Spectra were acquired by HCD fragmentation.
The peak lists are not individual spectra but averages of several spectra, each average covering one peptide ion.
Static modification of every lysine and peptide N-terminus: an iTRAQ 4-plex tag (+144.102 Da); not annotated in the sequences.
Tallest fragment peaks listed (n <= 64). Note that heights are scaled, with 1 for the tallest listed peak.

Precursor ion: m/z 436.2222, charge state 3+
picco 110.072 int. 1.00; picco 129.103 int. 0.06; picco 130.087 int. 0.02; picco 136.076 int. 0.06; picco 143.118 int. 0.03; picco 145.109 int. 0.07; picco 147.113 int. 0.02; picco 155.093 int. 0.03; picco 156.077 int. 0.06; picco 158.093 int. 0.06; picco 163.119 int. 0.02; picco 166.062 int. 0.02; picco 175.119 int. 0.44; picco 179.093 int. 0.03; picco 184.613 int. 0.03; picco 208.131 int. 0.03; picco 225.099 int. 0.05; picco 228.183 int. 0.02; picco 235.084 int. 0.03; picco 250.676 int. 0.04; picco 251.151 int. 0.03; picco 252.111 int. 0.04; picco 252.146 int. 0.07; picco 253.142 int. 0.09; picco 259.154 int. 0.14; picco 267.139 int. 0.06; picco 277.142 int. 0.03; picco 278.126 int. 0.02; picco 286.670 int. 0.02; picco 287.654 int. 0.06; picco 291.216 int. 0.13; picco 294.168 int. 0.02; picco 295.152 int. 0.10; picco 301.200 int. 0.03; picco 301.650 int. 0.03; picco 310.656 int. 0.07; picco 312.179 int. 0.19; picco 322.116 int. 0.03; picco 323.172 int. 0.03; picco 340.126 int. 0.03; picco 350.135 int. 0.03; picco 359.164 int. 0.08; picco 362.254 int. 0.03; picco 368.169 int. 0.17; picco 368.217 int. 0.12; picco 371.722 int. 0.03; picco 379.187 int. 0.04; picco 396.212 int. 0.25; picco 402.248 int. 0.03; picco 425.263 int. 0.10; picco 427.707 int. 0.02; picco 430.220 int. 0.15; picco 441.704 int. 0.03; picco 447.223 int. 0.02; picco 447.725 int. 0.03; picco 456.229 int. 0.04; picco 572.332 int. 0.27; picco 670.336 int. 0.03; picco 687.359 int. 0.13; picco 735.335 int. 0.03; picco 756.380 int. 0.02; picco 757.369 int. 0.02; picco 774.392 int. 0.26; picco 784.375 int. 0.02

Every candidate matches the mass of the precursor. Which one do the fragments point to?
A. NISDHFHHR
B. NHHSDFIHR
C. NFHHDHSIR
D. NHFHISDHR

Option B.

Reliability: 99%
Ion assignments:
110.072 H immonium
145.109 cleaved tag
158.093 y1-NH3+
175.119 y1+
225.099 int HS
251.151 int IH
259.154 b1+
267.139 b3++
286.670 y4++
294.168 y2-H2O+
295.152 y2-NH3+
301.650 b4-H2O++
310.656 b4++
312.179 y2+
322.116 int HSD-H2O
340.126 int HSD
350.135 int SDF
359.164 b5-H2O++
368.169 b5++
368.217 a2+
379.187 b2-NH3+
396.212 b2+
425.263 y3+
430.220 precursor-H2O+++
441.704 b6++
447.223 y7-H2O++
456.229 y7++
572.332 y4+
670.336 y5-NH3+
687.359 y5+
735.335 b5+
756.380 y6-H2O+
757.369 y6-NH3+
774.392 y6+